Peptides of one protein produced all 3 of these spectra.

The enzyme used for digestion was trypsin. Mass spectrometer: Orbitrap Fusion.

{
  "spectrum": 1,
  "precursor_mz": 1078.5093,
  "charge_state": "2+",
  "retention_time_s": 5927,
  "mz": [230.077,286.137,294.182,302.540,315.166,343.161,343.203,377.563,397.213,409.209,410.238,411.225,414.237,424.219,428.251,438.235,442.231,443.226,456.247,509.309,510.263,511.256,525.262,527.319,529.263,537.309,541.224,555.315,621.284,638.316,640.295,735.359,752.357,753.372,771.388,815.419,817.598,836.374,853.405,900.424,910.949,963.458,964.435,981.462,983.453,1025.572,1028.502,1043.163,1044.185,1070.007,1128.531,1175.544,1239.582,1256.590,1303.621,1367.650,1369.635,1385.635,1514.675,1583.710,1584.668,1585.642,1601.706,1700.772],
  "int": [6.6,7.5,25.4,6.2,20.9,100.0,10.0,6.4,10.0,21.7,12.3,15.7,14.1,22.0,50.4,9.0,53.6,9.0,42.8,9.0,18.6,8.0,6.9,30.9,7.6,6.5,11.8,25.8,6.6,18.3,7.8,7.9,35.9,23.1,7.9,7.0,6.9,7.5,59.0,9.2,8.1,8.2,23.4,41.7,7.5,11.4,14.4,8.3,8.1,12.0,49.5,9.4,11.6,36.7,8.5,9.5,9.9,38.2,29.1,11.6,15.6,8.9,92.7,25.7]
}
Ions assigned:
| m/z | ion |
|---|---|
| 230.077 | internal-GGD |
| 286.137 | internal-GDI |
| 294.182 | y2 |
| 315.166 | a4 |
| 343.161 | b4 |
| 409.209 | y3 |
| 428.251 | a5 |
| 438.235 | b5-H2O |
| 456.247 | b5 |
| 527.319 | a6 |
| 537.309 | b6-H2O |
| 555.315 | b6 |
| 621.284 | y5-NH3 |
| 638.316 | y5 |
| 752.357 | y6 |
| 753.372 | b8-H2O |
| 771.388 | b8 |
| 836.374 | y7-NH3 |
| 853.405 | y7 |
| 900.424 | b9 |
| 963.458 | y8-H2O |
| 964.435 | y8-NH3 |
| 981.462 | y8 |
| 1070.007 | p-NH3²⁺ |
| 1128.531 | y9 |
| 1256.590 | y10 |
| 1303.621 | b12 |
| 1385.635 | y11 |
| 1514.675 | y12 |
| 1583.710 | y13-H2O |
| 1584.668 | y13-NH3 |
| 1601.706 | y13 |
| 1700.772 | y14 |
Suggested sequence: LGGDIVSEEQFQTNQTDFK
How sure: secure, 99%
Other candidates: n/a

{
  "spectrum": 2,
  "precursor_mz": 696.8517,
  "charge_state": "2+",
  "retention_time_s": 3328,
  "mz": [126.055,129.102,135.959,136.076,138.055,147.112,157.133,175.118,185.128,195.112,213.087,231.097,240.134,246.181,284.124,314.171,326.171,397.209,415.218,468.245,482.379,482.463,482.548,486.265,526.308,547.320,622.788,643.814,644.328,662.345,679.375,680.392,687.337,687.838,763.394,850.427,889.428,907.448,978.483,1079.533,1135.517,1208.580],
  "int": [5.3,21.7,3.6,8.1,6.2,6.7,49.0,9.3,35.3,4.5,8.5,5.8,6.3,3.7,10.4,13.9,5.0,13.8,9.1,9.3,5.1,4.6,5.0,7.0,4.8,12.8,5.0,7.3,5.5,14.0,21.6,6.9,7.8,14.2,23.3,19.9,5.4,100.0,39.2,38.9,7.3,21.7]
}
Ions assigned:
| m/z | ion |
|---|---|
| 157.133 | a2 |
| 175.118 | y1 |
| 185.128 | b2 |
| 213.087 | internal-ET-H2O |
| 231.097 | internal-ET |
| 314.171 | b3 |
| 397.209 | b4-H2O |
| 415.218 | b4 |
| 468.245 | b5-H2O |
| 547.320 | y5 |
| 662.345 | y6 |
| 763.394 | y7 |
| 850.427 | y8 |
| 889.428 | y9-H2O |
| 907.448 | y9 |
| 978.483 | y10 |
| 1079.533 | y11 |
| 1208.580 | y12 |
Suggested sequence: AIETAGSTDTSAIR
How sure: secure, 99%
Other candidates: n/a

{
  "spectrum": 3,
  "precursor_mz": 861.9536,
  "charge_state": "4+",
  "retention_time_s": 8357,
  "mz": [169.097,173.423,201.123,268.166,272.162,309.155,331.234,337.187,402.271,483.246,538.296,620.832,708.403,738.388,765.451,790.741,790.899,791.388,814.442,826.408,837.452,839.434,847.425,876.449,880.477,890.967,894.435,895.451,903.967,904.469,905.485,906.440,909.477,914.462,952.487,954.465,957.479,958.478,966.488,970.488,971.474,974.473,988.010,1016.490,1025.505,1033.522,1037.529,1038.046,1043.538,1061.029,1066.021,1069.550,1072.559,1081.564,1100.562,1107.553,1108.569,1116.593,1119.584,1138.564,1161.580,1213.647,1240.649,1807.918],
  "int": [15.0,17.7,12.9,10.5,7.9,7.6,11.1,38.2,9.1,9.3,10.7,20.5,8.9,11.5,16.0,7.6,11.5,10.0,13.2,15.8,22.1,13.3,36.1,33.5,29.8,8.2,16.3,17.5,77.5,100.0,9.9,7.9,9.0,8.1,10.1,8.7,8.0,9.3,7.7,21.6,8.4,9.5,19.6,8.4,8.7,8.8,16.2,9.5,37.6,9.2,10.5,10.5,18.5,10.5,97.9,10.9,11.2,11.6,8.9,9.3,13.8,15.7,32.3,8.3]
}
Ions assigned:
| m/z | ion |
|---|---|
| 169.097 | internal-PA |
| 268.166 | internal-PAV |
| 272.162 | internal-SAL |
| 331.234 | y3 |
| 402.271 | y4 |
| 738.388 | b6 |
| 765.451 | y7 |
| 837.452 | b7 |
| 847.425 | b14²⁺ |
| 880.477 | y8 |
| 895.451 | b15-NH3²⁺ |
| 903.967 | b15²⁺ |
| 904.469 | b15²⁺+i |
| 952.487 | b16²⁺ |
| 966.488 | b8 |
| 988.010 | b17²⁺ |
| 1043.538 | y9 |
| 1072.559 | b19-NH3²⁺ |
| 1100.562 | y10 |
| 1116.593 | b20²⁺ |
| 1213.647 | y11 |
Suggested sequence: GFKEYLVENKQEDIIPAVSALGYDSYLAAIK
How sure: secure, 99%
Other candidates: n/a

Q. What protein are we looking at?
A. ABC transporter substrate-binding protein (ABID13_004169, A0A3E2VQC3, Enterocloster citroniae).

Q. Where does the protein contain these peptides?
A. LGGDIVSEEQFQTNQTDFK (194-212), GFKEYLVENKQEDIIPAVSALGYDSYLAAIK (295-325), AIETAGSTDTSAIR (326-339).

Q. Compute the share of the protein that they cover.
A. 64 of 386 residues; coverage 17%.